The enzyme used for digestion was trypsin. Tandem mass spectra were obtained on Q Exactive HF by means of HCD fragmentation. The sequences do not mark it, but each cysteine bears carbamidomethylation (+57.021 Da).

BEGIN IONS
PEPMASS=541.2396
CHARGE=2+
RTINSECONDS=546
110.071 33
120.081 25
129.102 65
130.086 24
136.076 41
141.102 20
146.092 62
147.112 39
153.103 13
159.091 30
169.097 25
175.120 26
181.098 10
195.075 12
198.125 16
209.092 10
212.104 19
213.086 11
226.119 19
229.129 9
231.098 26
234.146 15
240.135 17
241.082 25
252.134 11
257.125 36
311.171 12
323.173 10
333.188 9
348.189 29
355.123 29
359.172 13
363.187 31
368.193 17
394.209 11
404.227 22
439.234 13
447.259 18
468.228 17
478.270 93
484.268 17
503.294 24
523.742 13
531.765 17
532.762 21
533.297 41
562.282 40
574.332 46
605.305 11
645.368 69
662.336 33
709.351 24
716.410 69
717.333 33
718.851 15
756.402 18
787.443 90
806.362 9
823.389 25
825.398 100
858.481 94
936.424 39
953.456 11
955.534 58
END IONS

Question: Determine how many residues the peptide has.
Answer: 9 amino acid residues.

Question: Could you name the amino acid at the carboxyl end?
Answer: That is lysine (K).

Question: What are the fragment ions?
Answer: imm(F) at 120.081, y1-H2O at 129.102, y1-NH3 at 130.086, y1 at 147.112, a2 at 231.098, y2 at 234.146, b2-H2O at 241.082, y3 at 348.189, b3-H2O at 355.123, y4 at 447.259, y5 at 562.282, y6 at 709.351, y7-NH3 at 806.362, y7 at 823.389

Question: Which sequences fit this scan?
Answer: EENFDVNSK
Confidence: probable
Lower-ranked matches: none

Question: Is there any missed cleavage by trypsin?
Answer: Zero.

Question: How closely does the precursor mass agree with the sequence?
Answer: Calculation gives m/z 541.2435, hence an error of -7.1 ppm.